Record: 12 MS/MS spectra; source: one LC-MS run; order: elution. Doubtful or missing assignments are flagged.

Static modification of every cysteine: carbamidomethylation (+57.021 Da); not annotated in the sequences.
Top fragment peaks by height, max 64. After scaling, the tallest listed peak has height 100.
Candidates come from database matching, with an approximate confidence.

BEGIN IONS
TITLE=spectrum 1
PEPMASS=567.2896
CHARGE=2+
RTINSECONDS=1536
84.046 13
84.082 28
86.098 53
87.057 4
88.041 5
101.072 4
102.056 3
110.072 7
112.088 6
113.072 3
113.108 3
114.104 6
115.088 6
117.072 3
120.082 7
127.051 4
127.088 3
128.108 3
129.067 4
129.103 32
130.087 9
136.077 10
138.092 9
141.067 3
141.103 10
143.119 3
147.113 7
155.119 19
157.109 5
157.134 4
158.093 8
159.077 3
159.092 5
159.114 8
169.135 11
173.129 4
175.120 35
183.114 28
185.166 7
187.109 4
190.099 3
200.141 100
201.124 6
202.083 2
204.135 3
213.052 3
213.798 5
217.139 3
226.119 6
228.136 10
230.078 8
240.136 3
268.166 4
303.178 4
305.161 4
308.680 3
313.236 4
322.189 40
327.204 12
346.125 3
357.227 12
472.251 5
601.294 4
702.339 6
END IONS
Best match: no peptide assigned

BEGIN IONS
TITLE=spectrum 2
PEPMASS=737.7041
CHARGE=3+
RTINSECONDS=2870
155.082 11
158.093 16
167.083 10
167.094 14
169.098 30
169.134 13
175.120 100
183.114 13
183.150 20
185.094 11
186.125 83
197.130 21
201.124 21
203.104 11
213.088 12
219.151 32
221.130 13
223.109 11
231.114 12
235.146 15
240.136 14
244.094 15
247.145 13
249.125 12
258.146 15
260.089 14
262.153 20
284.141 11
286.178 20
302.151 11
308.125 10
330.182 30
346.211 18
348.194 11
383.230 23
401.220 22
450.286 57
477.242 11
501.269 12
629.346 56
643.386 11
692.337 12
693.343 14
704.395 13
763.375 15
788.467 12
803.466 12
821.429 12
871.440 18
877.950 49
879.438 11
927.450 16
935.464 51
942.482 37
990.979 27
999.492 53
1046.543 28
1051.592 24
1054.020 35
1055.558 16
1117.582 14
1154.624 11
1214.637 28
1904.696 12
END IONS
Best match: NVQDNCCLRPLYIDFKR, good, 90%
Precursor error: +8.1 ppm; Bonds covered: 6 of 16; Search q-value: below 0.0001; Stretches of unproven order: N1-V2, N5-R9, P10-D14, F15-K16
Fragment assignments: 158.093 is y1-17, 175.120 is y1, 186.125 is a2, 450.286 is y3, 877.950 is y13^2, 935.464 is y14^2, 990.979 is y15-17^2, 999.492 is y15^2, 1051.592 is y8

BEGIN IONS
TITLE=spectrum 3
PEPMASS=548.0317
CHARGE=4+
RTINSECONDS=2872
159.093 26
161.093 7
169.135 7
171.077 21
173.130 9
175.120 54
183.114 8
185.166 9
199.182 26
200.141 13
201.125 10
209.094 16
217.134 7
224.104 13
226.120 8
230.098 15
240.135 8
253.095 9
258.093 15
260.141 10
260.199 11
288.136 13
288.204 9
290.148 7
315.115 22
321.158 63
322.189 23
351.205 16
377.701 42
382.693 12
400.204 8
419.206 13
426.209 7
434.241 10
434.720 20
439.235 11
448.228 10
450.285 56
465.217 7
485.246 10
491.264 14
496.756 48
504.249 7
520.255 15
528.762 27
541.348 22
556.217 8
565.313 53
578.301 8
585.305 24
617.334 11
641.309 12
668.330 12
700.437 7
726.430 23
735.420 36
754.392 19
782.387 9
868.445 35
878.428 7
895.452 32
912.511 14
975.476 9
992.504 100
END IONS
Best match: LQELEANPPSDVYLSSRDR, tentative, 45%
Fragment assignments: 175.120 is y1, 290.148 is y2, 878.428 is b8-17, 895.452 is b8, 975.476 is b9-17, 992.504 is b9

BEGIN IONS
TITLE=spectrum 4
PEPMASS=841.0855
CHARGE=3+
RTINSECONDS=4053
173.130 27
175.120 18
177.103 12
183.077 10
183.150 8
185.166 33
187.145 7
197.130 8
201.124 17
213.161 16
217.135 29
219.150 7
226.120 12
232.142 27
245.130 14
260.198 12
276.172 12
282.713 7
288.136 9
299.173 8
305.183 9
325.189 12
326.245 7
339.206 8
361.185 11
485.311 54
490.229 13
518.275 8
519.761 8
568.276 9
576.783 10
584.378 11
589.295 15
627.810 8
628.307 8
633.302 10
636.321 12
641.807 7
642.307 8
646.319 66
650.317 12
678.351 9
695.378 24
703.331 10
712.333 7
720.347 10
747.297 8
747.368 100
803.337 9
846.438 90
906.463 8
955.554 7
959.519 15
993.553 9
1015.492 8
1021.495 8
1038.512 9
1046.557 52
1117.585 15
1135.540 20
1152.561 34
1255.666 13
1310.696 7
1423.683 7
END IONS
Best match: no confident match

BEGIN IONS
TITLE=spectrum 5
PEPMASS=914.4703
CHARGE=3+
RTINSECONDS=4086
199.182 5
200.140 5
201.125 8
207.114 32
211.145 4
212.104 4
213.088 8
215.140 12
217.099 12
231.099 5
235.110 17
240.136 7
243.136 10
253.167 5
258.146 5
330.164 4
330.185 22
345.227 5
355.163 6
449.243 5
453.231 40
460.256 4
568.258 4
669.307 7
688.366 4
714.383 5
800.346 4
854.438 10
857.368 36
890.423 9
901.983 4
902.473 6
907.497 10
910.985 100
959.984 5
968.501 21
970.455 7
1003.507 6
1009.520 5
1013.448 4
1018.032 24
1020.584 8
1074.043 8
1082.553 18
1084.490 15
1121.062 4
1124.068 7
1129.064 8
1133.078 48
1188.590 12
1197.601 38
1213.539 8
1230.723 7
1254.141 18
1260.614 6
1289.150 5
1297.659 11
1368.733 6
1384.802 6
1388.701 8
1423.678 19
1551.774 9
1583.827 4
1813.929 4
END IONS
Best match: FSLETEVDLRKPLENLGMTDMFR, firm, 99%
Precursor error: +11.9 ppm; Bonds covered: 19 of 22; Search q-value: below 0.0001; Stretches of unproven order: P12-L13, M21-R23
Fragment assignments: 201.125 is SL internal, 207.114 is a2, 211.145 is PL internal, 213.088 is ET-18 internal, 215.140 is LE-28 internal, 217.099 is b2-18, 231.099 is ET internal, 235.110 is b2, 243.136 is LE internal, 330.185 is b3-18, 453.231 is y3, 568.258 is y4, 669.307 is y5, 800.346 is y6, 854.438 is y14^2, 857.368 is y7, 901.983 is y15-18^2, 902.473 is y15-17^2, 910.985 is y15^2, 959.984 is y16-17^2, 968.501 is y16^2, 970.455 is y8, 1009.520 is y17-17^2, 1018.032 is y17^2, 1074.043 is y18-17^2, 1082.553 is y18^2, 1084.490 is y9, 1124.068 is y19-18^2, 1133.078 is y19^2, 1188.590 is y20-18^2, 1197.601 is y20^2, 1213.539 is y10, 1254.141 is y21^2, 1289.150 is y22-17^2, 1297.659 is y22^2, 1423.678 is y12, 1551.774 is y13

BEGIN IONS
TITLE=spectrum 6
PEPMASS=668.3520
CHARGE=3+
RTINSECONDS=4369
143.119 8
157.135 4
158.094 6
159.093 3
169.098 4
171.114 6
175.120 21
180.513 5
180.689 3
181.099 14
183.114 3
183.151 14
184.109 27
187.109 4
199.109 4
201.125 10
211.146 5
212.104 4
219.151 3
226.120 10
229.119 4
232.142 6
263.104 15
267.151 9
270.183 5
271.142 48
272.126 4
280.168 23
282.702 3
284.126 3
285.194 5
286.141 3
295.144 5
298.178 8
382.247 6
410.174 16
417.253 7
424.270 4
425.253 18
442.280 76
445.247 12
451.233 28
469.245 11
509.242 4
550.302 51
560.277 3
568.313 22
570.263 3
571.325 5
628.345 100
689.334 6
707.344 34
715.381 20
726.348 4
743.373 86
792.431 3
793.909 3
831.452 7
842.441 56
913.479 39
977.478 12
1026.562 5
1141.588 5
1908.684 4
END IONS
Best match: SLPVFSIQDSPFGDAPLGR, good, 90%
Precursor error: +9.1 ppm; Bonds covered: 6 of 18; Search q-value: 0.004; Stretches of unproven order: S1-L2, V4-G13, D14-A15, P16-L17
Fragment assignments: 158.094 is y1-17, 175.120 is y1, 183.114 is b2-18, 201.125 is b2, 232.142 is y2, 270.183 is a3, 280.168 is b3-18, 284.126 is DAP internal, 298.178 is b3, 424.270 is y4-18, 425.253 is y4-17, 442.280 is y4, 628.345 is y6

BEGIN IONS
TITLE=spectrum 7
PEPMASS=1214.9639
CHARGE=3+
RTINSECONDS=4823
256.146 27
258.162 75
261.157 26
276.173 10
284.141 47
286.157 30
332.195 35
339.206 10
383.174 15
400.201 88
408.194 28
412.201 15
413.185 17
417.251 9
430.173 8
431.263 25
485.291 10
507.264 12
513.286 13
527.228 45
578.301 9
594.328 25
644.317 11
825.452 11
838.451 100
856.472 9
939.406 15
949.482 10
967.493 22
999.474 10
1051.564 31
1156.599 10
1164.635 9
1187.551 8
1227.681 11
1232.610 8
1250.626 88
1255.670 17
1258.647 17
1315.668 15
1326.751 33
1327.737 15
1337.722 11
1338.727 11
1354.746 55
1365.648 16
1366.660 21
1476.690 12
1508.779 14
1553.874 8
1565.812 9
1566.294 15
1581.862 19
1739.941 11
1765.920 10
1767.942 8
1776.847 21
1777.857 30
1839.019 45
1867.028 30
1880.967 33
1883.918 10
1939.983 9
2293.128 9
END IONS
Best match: WVNLPEESLLRPAYVVPWQDPWEPFYVAGGK, good, 90%
Precursor error: +9.6 ppm; Bonds covered: 14 of 30; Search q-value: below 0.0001; Stretches of unproven order: W1-V2, P5-R11, P12-V15, P17-Q19, P21-W22, P24-F25, G29-K31
Fragment assignments: 256.146 is PW-28 internal, 258.162 is a2, 261.157 is y3, 284.141 is PW internal, 286.157 is b2, 332.195 is y4, 383.174 is b3-17, 400.201 is b3, 408.194 is PFY internal, 412.201 is PWQ internal, 413.185 is PWE internal, 430.173 is WQD internal, 431.263 is y5, 485.291 is a4, 507.264 is PFYV internal, 513.286 is b4, 527.228 is PWQD internal, 578.301 is PFYVA internal, 594.328 is y6, 838.451 is y8, 949.482 is y9-18, 967.493 is y9, 1232.610 is y11-18, 1250.626 is y11, 1337.722 is b11, 1338.727 is b11 isotope, 1365.648 is y12, 1366.660 is y12 isotope, 1476.690 is y13-17, 1767.942 is b15, 1776.847 is y15, 1777.857 is y15 isotope, 1839.019 is a16, 1867.028 is b16

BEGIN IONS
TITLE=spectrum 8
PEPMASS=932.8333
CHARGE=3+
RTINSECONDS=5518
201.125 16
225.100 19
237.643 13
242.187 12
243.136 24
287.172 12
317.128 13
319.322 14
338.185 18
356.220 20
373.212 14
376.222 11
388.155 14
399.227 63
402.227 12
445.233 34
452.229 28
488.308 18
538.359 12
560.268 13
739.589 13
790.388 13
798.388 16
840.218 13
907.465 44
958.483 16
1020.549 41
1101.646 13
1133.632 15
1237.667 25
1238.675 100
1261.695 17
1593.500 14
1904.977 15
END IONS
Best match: SHINPTGTVLLQLENTMQMSLKDLL, good, 90%
Precursor error: +7.8 ppm; Bonds covered: 8 of 24; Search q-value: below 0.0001; Stretches of unproven order: S1-H2, P5-V9, L13-L21, K22-L25
Fragment assignments: 225.100 is b2, 338.185 is b3, 445.233 is b9-18^2, 452.229 is b4, 488.308 is y4, 790.388 is b8-18, 907.465 is b9, 1020.549 is b10, 1133.632 is b11, 1261.695 is b12

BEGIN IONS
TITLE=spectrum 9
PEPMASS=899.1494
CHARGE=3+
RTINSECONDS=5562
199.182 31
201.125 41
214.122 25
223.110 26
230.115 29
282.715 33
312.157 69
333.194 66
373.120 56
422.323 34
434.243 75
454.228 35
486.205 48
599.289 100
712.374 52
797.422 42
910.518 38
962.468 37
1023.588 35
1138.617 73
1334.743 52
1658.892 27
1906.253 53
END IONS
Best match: YSPDCIIIVVSNPVDILTYVTWK, good, 90%
Precursor error: +10.6 ppm; Bonds covered: 8 of 22; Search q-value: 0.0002; Stretches of unproven order: Y1-I8, V9-N12, P13-V14, T18-V20, W22-K23
Fragment assignments: 201.125 is VT internal, 223.110 is a2, 312.157 is PVD internal, 333.194 is y2, 373.120 is PDC internal, 434.243 is y3, 486.205 is PDCI internal, 599.289 is PDCII internal, 712.374 is PDCIII internal, 797.422 is y6, 910.518 is y7, 962.468 is b8, 1023.588 is y8, 1138.617 is y9, 1334.743 is y11

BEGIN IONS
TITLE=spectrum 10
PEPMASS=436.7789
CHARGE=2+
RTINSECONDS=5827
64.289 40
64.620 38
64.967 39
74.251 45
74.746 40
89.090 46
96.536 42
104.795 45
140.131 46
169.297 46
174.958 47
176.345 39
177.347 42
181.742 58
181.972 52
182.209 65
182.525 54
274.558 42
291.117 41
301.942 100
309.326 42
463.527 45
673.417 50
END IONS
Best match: AKTARGLR, tentative, 60%
Fragment assignments: 673.417 is y6

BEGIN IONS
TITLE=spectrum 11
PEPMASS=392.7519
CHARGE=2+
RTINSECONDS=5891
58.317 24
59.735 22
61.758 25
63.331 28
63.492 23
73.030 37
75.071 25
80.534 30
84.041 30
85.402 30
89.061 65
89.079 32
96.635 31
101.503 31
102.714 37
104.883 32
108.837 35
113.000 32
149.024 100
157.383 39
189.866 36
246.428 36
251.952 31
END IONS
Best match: not identified

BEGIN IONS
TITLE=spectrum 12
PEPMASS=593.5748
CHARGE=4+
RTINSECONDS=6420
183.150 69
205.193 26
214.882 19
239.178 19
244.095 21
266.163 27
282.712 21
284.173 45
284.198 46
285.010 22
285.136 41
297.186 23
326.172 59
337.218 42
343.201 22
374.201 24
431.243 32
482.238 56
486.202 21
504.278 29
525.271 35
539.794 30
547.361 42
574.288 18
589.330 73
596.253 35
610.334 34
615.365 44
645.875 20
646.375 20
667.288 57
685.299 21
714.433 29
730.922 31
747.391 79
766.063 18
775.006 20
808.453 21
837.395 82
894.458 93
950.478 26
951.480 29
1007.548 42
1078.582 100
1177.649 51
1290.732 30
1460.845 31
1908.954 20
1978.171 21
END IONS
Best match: (+42.01)-ACPLDQAIGLLVAIFHKYSGR, good, 90%
Precursor error: +7.7 ppm; Bonds covered: 9 of 20; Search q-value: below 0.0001; Stretches of unproven order: A1-I8, G9-L10, Y18-R21
Fragment assignments: 284.198 is IGL internal, 326.172 is PLD internal, 374.201 is y6^2, 482.238 is y4, 486.202 is CPLD internal, 504.278 is y8^2, 525.271 is PLDQA internal, 539.794 is y9^2, 589.330 is y10^2, 610.334 is y5, 645.875 is y11^2, 646.375 is y11^2 isotope, 730.922 is y13^2, 747.391 is y6, 894.458 is y7, 1007.548 is y8, 1078.582 is y9, 1177.649 is y10, 1290.732 is y11, 1460.845 is y13

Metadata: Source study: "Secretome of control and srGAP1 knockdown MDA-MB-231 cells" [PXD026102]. The sample is from Homo sapiens. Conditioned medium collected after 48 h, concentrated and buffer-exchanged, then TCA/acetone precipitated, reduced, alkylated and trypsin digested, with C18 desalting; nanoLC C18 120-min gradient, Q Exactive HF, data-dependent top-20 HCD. Experimental condition: strain: MDA-MB-231; material: conditioned medium (secretome); health: breast cancer; time: 48 h conditioning. Proteins were digested with trypsin. Instrument used: Q Exactive HF.